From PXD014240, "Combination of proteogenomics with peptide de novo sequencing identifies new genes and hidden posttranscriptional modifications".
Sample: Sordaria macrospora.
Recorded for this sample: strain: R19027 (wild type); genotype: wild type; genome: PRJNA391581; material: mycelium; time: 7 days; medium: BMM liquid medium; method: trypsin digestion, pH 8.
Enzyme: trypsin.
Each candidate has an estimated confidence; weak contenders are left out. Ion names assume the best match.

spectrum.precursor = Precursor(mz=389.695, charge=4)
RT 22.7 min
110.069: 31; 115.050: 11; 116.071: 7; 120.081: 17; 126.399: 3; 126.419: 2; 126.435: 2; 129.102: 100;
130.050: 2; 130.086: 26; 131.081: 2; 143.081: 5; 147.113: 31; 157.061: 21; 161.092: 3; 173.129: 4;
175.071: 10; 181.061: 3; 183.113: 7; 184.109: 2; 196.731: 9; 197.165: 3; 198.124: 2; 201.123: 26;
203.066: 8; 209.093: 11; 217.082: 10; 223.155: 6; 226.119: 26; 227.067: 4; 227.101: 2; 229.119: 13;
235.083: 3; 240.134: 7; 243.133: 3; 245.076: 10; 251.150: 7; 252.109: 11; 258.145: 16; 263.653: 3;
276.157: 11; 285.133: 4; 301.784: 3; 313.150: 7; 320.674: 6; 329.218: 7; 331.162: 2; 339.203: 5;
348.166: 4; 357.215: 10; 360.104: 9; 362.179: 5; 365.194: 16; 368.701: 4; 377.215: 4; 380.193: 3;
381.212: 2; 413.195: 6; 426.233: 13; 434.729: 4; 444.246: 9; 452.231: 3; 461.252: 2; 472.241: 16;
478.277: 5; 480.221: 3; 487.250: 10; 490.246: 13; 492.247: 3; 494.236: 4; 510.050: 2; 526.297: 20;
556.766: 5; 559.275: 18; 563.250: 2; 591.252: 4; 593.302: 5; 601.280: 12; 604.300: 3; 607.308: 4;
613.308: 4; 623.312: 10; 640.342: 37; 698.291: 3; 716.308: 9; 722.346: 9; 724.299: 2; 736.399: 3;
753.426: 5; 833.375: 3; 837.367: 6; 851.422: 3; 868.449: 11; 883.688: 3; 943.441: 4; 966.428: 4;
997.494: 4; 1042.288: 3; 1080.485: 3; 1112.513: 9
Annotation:
147.113 → y1 +K
276.157 → y2 +E
526.297 → y4 +HI
263.653 → y4^2
640.342 → y5 +N
320.674 → y5^2
753.426 → y6 +L
377.215 → y6^2
868.449 → y7 +D
434.729 → y7^2
997.494 → y8 +E
1112.513 → y9 +D
556.766 → y9^2
613.308 → y10^2 +L
490.246 → y12^3 +DK
203.066 → b2 +SD
331.162 → b3 +K
444.246 → b4 +L
559.275 → b5 +D
129.102 → y1-H2O
130.086 → y1-NH3
258.145 → y2-H2O
623.312 → y5-NH3
736.399 → y6-NH3
368.701 → y6-NH3^2
851.422 → y7-NH3
604.300 → y10-H2O^2
313.150 → b3-H2O
426.233 → b4-H2O
175.071 → a2
357.215 → int DKL
360.104 → int DED
365.194 → int LNH
380.193 → int HIE
472.241 → int DKLD
478.277 → int LNHI
480.221 → int DLNH
494.236 → int NHIE
110.069 → H immonium
Candidates: {"SDKLDEDLNHIEK": 0.99}
Monoisotopic mass: 1554.7526 Da | Share of listed intensity explained: 57% | Bond coverage: 11 of 12 | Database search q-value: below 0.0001 | Protein match: Sorting nexin-4 (SMACR_02936, A0A8S8ZZN3) | Location: 258-270 | Residues whose order the peaks leave open: H10-I11